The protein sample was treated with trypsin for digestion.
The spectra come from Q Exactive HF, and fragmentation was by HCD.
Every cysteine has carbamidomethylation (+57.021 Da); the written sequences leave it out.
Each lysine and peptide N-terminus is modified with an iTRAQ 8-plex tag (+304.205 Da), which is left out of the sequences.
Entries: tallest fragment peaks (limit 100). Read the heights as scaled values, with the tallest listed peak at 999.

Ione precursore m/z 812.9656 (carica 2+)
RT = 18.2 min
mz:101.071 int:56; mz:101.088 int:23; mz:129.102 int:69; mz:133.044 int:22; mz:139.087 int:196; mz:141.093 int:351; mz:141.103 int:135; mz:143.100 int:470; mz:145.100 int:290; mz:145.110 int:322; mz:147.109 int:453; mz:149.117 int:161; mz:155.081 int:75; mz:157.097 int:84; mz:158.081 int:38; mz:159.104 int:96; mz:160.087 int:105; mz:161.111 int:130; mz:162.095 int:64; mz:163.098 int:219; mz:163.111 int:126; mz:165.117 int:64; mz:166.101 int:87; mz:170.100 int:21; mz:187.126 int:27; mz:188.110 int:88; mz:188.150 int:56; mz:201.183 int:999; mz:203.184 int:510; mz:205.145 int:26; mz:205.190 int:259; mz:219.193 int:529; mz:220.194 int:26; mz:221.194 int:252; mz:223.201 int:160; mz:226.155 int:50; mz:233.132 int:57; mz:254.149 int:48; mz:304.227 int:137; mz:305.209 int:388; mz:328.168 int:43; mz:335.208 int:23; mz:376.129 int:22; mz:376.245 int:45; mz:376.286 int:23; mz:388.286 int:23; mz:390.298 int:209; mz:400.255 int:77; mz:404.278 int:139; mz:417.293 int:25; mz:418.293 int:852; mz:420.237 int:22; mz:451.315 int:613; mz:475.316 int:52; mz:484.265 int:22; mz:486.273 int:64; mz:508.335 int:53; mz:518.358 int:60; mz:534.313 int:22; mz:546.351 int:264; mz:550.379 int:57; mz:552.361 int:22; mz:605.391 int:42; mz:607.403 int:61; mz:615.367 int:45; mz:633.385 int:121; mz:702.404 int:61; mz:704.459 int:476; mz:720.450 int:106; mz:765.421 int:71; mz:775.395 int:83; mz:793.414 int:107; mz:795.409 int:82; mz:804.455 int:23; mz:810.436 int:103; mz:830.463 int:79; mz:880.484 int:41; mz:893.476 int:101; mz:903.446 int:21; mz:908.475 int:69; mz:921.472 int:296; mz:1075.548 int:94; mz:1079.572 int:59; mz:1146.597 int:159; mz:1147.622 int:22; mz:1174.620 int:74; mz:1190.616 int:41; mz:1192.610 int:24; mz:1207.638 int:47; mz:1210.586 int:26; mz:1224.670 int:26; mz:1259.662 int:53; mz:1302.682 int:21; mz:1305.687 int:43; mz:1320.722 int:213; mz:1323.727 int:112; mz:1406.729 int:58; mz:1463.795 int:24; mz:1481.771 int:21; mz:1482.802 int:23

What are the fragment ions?
451.315: y(1) +K, 550.379: y(2) +V, 607.403: y(3) +G, 704.459: y(4) +P, 1079.572: y(7) +SCQ, 1207.638: y(8) +Q, 418.293: b(1) +L, 546.351: b(2) +Q, 633.385: b(3) +S, 793.414: b(4) +C, 921.472: b(5) +Q, 1075.548: b(7) +PG, 1174.620: b(8) +V, 1190.616: y(8)-NH3, 615.367: b(3)-H2O, 775.395: b(4)-H2O, 903.446: b(5)-H2O, 390.298: a(1), 518.358: a(2), 605.391: a(3), 765.421: a(4), 893.476: a(5), 804.455: parent-NH3++, 254.149: int PGV, 376.129: int QSC, 101.071: Q immonium, 133.044: C(cam) immonium, 305.209: cleaved tag

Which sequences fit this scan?
LQSCQPGVK (99%)

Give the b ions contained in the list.
b1, b2, b3, b4, b5, b7 and b8.